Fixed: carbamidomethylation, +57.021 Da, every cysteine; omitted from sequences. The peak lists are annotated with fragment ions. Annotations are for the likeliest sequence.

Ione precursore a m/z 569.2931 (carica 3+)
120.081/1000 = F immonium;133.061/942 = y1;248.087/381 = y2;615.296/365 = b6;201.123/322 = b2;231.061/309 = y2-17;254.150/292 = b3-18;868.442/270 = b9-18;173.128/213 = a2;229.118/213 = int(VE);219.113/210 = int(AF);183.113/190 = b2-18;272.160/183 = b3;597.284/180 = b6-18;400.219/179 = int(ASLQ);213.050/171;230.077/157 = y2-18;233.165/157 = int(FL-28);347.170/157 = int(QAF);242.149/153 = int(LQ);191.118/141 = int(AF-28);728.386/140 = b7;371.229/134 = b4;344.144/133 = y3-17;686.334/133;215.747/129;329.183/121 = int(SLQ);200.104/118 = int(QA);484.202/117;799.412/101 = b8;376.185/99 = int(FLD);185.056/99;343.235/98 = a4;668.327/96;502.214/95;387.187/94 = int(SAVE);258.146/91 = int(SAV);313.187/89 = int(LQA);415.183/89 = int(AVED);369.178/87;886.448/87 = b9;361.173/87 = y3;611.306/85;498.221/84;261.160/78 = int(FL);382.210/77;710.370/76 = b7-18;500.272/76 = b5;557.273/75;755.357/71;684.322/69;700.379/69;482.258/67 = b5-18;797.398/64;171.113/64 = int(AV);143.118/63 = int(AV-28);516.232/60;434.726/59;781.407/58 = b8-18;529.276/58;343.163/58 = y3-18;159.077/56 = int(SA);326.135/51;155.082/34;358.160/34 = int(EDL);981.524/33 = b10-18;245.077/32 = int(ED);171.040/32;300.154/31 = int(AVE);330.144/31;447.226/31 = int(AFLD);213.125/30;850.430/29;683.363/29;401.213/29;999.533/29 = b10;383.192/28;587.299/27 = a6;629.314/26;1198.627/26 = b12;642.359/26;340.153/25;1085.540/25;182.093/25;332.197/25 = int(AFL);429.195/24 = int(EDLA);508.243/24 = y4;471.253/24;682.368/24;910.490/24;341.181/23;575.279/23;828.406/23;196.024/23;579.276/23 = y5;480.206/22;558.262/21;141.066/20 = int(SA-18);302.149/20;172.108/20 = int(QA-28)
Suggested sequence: ISAVEDLASLQAFLDN [almost certain, 99%]
PTMs: none
Molecular formula: C75H120N18O27
Mass error: +0.3 ppm
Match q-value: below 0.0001
Protein: Malonyl CoA-acyl carrier protein transacylase (fabD, Q8CWW8)
Organism: Streptococcus mutans
Precursor neutral mass: 1704.857 Da

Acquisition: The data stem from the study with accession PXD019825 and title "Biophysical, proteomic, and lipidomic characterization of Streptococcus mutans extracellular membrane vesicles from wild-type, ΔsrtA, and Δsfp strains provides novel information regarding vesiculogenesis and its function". Derived from Streptococcus mutans serotype C. Protein digestion was performed with trypsin. The mass spectrometer used for acquisition was Q Exactive HF.